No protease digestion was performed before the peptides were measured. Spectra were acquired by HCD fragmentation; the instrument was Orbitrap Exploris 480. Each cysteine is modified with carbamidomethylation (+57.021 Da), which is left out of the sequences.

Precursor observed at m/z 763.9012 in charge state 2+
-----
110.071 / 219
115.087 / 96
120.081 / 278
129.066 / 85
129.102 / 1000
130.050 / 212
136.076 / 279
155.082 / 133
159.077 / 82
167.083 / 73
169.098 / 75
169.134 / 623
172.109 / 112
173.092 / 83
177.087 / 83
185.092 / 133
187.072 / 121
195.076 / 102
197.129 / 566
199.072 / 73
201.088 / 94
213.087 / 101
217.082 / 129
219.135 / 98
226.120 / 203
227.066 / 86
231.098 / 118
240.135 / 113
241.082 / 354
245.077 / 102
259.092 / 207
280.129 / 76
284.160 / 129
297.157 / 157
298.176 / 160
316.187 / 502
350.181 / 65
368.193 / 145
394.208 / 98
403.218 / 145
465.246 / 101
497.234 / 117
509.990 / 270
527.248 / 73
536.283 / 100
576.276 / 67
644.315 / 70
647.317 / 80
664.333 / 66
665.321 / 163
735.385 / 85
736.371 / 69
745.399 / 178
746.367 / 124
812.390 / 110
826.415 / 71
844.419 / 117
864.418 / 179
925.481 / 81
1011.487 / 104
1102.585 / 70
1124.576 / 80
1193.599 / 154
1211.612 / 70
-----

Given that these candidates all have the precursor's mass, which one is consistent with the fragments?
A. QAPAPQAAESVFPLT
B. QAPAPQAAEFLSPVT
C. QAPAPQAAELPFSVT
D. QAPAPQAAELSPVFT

B, i.e. QAPAPQAAEFLSPVT. Series b and y, matched ions: 6 for A, 12 for B, 7 for C and 6 for D.

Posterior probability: 99%
Fragment ions: 120.081: imm(F), 172.109: a2, 219.135: y2, 240.135: int. APA, 280.129: b3-NH3, 284.160: int. SPV, 297.157: b3, 298.176: y3-H2O, 316.187: y3, 350.181: b4-H2O, 368.193: b4, 394.208: int. PAPQ, 403.218: y4, 465.246: b5, 497.234: int. PQAAE, 536.283: int. PAPQAA, 576.276: b6-NH3, 647.317: b7-NH3, 664.333: b7, 735.385: b8, 864.418: b9, 1011.487: b10, 1124.576: b11, 1193.599: b12-H2O, 1211.612: b12